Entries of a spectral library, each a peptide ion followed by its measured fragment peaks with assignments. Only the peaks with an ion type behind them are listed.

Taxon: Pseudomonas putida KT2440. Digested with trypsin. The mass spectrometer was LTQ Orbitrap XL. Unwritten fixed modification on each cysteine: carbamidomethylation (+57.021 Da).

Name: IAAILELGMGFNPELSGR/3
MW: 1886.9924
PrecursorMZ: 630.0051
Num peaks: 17
157.133 17 a2
175.119 8 y1
185.128 28 b2
215.139 2 int. LE-CO
227.102 4 int. PE
232.140 2 y2
243.133 10 int. LE
256.165 30 b3
319.172 9 y3
329.679 33 y6^2
369.247 12 b4
432.256 26 y4
561.302 13 y5
658.351 100 y6
772.395 28 y7
976.488 17 y9
1164.542 5 y11
How sure: 99%